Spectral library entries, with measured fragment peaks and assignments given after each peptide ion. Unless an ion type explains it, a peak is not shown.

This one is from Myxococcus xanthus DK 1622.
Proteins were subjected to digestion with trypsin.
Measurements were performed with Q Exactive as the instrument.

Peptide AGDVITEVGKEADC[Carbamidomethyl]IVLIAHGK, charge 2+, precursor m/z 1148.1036
209.103;137 [int(AH)] 213.160;108 [int(VI)] 244.092;439 [b3]
315.166;698 [a4] 341.191;1000 [y3] 343.160;841 [b4]
412.231;892 [y4] 428.247;313 [a5] 456.243;163 [b5]
525.316;375 [y5] 638.399;407 [y6] 668.325;155 [b7-H2O]
686.335;369 [b7] 723.339;120 [b14²⁺] 767.397;159 [b8-H2O]
785.403;346 [b8] 920.485;175 [y17²⁺] 977.023;154 [y18²⁺]
1010.586;172 [y9] 1099.566;349 [b11] 1139.112;174 [prec-H2O²⁺]
1139.596;145 [prec-NH3²⁺] 1285.630;147 [b13] 1286.631;188 [b13 isotope]
1325.687;491 [y12] 1510.798;990 [y14] 1609.873;394 [y15]
1770.914;157 [b17] 1839.975;170 [y17]
Assignment confidence: very strong

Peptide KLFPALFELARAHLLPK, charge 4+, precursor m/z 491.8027
141.102;56 [int(PA-CO)] 147.113;198 [y1] 169.098;83 [int(PA)]
209.104;19 [int(AH)] 211.144;17 [int(LP)] 217.133;22 [int(FP-CO)]
226.155;204 [y2-H2O] 227.139;33 [y2-NH3] 242.186;28 [b2]
244.165;1000 [y2] 245.128;21 [int(FP)] 249.124;63 [int(FE-CO)]
277.117;49 [int(FE)] 282.181;68 [int(PAL)] 316.168;52 [int(FPA)]
357.250;81 [y3] 371.244;83 [b3-H2O] 372.229;25 [b3-NH3]
389.255;164 [b3] 429.252;27 [int(LFPA)] 444.778;19 [y8-NH3²⁺]
453.289;21 [y8²⁺] 486.309;25 [b4] 509.830;101 [y9²⁺]
529.354;22 [a5] 540.316;19 [b5-NH3] 557.345;309 [b5]
574.352;199 [y10²⁺] 647.889;137 [y11²⁺] 670.430;196 [b6]
739.950;22 [y13²⁺] 740.449;29 [y13²⁺ isotope]
Assignment confidence: very strong